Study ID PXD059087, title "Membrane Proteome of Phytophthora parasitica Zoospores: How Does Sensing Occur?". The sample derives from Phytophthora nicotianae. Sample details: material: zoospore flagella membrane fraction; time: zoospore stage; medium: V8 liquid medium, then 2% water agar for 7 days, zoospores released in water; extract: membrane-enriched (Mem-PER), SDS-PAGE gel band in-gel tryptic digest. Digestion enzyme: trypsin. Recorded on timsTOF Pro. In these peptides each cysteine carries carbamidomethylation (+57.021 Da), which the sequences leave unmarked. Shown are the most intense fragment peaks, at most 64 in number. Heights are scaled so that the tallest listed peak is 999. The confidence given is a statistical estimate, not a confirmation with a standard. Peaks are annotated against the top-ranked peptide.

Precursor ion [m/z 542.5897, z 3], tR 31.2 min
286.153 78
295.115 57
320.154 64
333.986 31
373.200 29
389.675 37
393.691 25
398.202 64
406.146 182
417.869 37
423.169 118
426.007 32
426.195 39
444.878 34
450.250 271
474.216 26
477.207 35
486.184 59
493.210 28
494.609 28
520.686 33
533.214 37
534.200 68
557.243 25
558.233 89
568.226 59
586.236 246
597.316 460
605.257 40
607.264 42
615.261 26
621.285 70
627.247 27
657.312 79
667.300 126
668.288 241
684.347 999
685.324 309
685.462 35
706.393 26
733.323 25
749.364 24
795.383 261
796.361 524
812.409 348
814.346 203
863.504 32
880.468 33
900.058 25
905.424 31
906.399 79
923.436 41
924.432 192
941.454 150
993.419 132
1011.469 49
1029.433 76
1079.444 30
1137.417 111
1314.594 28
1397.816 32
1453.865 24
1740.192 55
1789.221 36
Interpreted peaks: [(450.25, "y3"), (597.32, "y4"), (684.35, "y5"), (812.41, "y6"), (941.45, "y7"), (423.17, "b3"), (586.24, "b4"), (814.35, "b6"), (1029.43, "b8"), (286.15, "y2-NH3"), (795.38, "y6-NH3"), (923.44, "y7-H2O"), (924.43, "y7-NH3"), (406.15, "b3-NH3"), (568.23, "b4-H2O"), (667.30, "b5-H2O"), (557.24, "internal FM[+15.9949]YV")]
Leading candidate: QFM[+15.9949]YVEQSFFQR
Confidence in the match: 99%
Runners-up: none found
Precursor error: +7.9 ppm | Intensity explained: 56% | Bonds covered: 7 of 11 | Neutral mass: 1624.747 Da